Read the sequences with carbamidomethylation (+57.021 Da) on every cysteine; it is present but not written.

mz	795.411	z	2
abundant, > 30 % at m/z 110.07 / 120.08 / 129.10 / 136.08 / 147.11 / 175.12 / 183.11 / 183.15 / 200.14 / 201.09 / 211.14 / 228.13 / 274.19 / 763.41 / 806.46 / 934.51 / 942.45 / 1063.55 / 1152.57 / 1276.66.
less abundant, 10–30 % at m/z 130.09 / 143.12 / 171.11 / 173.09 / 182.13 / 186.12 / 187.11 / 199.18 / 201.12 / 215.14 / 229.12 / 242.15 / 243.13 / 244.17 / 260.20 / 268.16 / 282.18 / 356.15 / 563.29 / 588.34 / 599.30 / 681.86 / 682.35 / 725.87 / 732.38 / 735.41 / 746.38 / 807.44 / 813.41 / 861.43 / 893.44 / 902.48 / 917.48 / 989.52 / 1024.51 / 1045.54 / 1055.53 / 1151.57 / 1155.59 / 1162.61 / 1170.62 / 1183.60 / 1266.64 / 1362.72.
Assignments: y1 +K (147.11) | y2 +L (260.20) | b2 +GL (171.11) | b7 (813.41) | b8 +E (942.45) | b9 +I (1055.53) | b10 +Q (1183.60) | y1-18 (129.10) | y1-17 (130.09) | b11-64 (1266.64) | a2 (143.12) | a10 (1155.59) | precursor-64^2 (763.41)
Putative IDs:
1. GLRDLEEEIQM[Oxidation]LK (prob. 90%)
Modified residues: oxidation on M11
Formula: C67H116N18O24S
Theoretical neutral mass: 1588.8131 Da
Cleavages seen: 7 of 12
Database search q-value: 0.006
Protein match: ELKS/Rab6-interacting/CAST family member 1 (ERC1, Q8IUD2)
Taxon: Homo sapiens
Neutral mass: 1588.807 Da

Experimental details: Sample source (organism): Homo sapiens. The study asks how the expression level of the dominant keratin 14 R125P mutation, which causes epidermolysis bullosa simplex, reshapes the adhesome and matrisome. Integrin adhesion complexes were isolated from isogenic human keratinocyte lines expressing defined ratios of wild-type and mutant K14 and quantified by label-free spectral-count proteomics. The sample: material: integrin adhesion complexes from keratinocytes; time: 72 h culture; extract: DTBP-crosslinked integrin adhesion complex isolation, in-gel trypsin digestion. Peptides were generated by digestion with trypsin. Instrument = Q Exactive HF.